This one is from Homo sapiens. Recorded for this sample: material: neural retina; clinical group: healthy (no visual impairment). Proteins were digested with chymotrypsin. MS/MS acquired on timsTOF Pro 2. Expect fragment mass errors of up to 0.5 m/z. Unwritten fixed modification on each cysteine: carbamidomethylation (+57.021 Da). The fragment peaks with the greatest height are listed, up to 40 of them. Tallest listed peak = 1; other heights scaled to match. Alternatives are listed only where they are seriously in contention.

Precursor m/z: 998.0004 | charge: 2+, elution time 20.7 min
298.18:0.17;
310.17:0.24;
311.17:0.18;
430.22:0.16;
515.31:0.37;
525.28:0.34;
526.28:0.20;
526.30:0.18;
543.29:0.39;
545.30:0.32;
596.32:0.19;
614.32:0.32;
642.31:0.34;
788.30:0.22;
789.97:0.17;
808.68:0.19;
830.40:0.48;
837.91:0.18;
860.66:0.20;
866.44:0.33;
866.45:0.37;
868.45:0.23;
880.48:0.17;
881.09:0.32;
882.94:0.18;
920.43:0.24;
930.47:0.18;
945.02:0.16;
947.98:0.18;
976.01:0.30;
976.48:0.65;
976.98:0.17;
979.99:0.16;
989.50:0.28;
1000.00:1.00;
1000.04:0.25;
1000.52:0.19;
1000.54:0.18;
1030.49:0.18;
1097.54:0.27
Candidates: {"TPSSGIASEVTVPKDRTSY": "probable, 90%"}
Modifications: none | Elemental formula: C85H139N23O32 | Calculated mass: 1993.9956 Da | Mass error: -4.7 ppm | Share of listed intensity explained: 29% | Cleavages seen: 8 of 18 | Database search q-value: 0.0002 | Protein's organism: Homo sapiens | Observed mass: 1993.986 Da
Fragment assignments:
| m/z | ion |
|---|---|
| 526.28 | y4 |
| 866.45 | y7 |
| 947.98 | y18(2+) |
| 430.22 | b5 |
| 543.29 | b6 |
| 614.32 | b7 |
| 830.40 | b9 |
| 1030.49 | b11 |
| 525.28 | b6-H2O |
| 596.32 | b7-H2O |
| 515.31 | a6 |